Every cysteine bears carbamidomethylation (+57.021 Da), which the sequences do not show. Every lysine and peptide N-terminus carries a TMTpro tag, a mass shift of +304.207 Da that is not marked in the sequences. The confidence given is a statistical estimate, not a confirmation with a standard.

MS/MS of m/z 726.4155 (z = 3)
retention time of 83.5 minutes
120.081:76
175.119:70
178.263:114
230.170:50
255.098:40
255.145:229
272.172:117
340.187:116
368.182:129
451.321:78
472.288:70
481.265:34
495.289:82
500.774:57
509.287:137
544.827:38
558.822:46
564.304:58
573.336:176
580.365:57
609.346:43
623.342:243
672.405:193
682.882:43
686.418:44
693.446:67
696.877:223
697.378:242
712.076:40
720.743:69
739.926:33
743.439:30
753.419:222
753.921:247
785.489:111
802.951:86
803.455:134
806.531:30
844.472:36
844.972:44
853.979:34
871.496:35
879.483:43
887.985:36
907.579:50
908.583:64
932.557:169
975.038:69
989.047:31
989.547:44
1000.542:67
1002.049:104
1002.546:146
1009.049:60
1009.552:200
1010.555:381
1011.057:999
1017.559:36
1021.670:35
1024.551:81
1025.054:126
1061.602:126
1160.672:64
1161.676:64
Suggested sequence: LREGQEVEFLVTSLPR (prob. 99%)
Modifications: only the fixed ones | Formula: C91[13C]7H162N24[15N]2O29 | Mass error: +3.2 ppm | Explained intensity: 50% | Bond coverage: 9 of 15 | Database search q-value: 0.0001 | Organism: Mus musculus | Neutral mass: 2176.225 Da | Stretches of unproven order: L1-E6, S13-L14
Assigned peaks: 753.921 b10++ isotope, 623.342 b8++, 697.378 b9++ isotope, 255.145 y2-NH3, 696.877 b9++, 753.419 b10++, 672.405 y6, 573.336 y5, 932.557 y8, 509.287 b6++, 803.455 b11++ isotope, 1061.602 y9, 272.172 y2, 785.489 y7, 802.951 b11++, 120.081 immonium F, 175.119 y1, 472.288 y4, 720.743 precursor-NH3+++, 1000.542 b6-NH3, 1161.676 y10 isotope, 1160.672 y10, 500.774 b6-NH3++, 558.822 b7++, 844.972 b12-H2O++ isotope, 686.418 b3-NH3, 1017.559 b6, 844.472 b12-H2O++, 887.985 b13-H2O++, 871.496 b5-NH3, 743.439 b4-NH3

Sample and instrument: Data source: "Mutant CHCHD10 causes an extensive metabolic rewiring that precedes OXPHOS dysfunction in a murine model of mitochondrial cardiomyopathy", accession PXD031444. Species sampled: Mus musculus. Heart tissue was minced, homogenized and lysed in 9 M urea, 50 mM Tris pH 8 with phosphatase and protease inhibitors. LC-MS/MS was run on an Orbitrap Fusion Lumos. Conditions of this sample: material: heart. Digestion: trypsin. Precursors were fragmented using HCD; instrument: Orbitrap Fusion Lumos.